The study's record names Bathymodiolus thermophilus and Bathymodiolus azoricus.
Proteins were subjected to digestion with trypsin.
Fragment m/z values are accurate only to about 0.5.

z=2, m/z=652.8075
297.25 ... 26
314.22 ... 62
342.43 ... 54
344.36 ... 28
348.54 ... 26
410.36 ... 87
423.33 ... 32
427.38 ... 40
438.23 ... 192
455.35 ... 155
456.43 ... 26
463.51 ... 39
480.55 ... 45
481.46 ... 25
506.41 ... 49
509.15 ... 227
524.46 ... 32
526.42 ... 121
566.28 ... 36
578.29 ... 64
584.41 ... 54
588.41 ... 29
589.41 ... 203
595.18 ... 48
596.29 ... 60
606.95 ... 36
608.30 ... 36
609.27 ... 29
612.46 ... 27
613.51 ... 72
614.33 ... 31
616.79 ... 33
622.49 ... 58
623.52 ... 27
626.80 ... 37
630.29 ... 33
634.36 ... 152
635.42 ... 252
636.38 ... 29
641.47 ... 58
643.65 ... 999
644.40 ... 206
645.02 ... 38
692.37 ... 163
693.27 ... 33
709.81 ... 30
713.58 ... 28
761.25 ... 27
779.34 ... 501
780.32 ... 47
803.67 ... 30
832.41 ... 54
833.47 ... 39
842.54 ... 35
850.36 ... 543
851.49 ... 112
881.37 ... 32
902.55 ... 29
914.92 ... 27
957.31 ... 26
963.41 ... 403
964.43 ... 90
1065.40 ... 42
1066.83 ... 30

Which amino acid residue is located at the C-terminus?
It is lysine (K).

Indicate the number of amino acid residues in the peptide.
13 residues in total.

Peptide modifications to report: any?
No reportable modification.

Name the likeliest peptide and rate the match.
AGNVLASNDDSNK, firm, 99%

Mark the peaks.
314.22: a4
342.43: b4
427.38: a5
438.23: b5-NH3
455.35: b5
456.43: b5 iso1
526.42: b6
578.29: y5
596.29: b7-NH3
613.51: b7
614.33: b7 iso1
643.65: precursor-H2O++
692.37: y6
693.27: y6 iso1
779.34: y7
780.32: y7 iso1
832.41: y8-H2O
842.54: b9
850.36: y8
851.49: y8 iso1
963.41: y9
964.43: y9 iso1

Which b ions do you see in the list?
b4, b5, b6, b7 and b9.

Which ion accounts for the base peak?
That's precursor-H2O++ at m/z 643.65, in other words the whole peptide after loss of water.